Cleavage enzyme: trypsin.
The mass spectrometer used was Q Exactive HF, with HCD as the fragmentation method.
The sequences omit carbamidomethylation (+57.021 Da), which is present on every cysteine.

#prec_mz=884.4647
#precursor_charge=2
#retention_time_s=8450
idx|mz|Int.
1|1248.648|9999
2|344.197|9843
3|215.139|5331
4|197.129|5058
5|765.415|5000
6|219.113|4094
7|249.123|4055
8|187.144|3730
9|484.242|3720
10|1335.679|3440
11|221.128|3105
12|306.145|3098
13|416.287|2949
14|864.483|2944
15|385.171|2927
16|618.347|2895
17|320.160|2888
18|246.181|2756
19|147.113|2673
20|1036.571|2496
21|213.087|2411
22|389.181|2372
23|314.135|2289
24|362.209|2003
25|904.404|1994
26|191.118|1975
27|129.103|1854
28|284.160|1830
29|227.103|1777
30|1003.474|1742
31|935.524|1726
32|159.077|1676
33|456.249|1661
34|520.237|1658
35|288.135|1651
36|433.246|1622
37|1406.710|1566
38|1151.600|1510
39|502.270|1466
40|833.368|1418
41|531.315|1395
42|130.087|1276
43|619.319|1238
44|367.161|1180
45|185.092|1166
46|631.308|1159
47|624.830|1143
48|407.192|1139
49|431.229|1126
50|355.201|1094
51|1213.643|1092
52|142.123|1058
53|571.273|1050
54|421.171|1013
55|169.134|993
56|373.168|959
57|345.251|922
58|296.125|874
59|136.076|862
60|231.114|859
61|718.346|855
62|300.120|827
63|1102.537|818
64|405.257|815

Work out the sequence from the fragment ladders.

The neutral mass is 1766.915 Da for the 2+ precursor at m/z 884.4647.

y series from the C-terminal end, starting value H2O + H+ (19.018):
y1 147.113: +128.095 = K
y2 246.181: +99.068 = V
y3 345.251: +99.070 = V
y4 416.287: +71.036 = A
y5 531.315: +115.028 = perhaps D
y6 618.347: +87.032 = S
y7 765.415: +147.068 = F
y8 864.483: +99.068 = V
y9 935.524: +71.041 = A
y10 1036.571: +101.047 = T
y11 1151.600: +115.029 = D
y12 1248.648: +97.048 = P
y13 1335.679: +87.031 = S
y14 1406.710: +71.031 = A
From the final y ion to the whole peptide (MH+): 361.21 = an unresolved gap

b ions: N-terminus first, starting mass one proton (1.007):
b2 215.139: +214.132 = tentatively L/I + T, order unknown
b3 362.209: +147.070 = F
b4 433.246: +71.037 = A

Sequence with mass gaps: {214.132}FASPDTAVFS{115.028}AVVK.

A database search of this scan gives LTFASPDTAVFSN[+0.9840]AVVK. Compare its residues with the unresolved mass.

- LT: calculated 214.132, observed 214.132
- N[+0.9840]: calculated 115.027, observed 115.028
Whole peptide: calculated 1766.909 Da, measured 1766.915.

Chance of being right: 0.99
Peaks accounted for:
129.103 y1-H2O
130.087 y1-NH3
147.113 y1
159.077 int AS
185.092 int SP
187.144 a2
191.118 int FA-CO
197.129 b2-H2O
213.087 int PD
215.139 b2
219.113 int FA
221.128 int TF-CO
231.114 int TF-H2O
246.181 y2
249.123 int TF
288.135 int FAS-H2O
296.125 int PDT-H2O
300.120 int SPD
306.145 int FAS
314.135 int PDT
320.160 int TFA
344.197 b3-H2O
345.251 y3
362.209 b3
385.171 int PDTA
407.192 int TFAS
416.287 y4
421.171 int FSN[+0.9840]A
433.246 b4
484.242 int PDTAV
502.270 b5-H2O
531.315 y5
618.347 y6
624.830 y12++
631.308 int PDTAVF
765.415 y7
864.483 y8
935.524 y9
1036.571 y10
1151.600 y11
1248.648 y12
1335.679 y13
1406.710 y14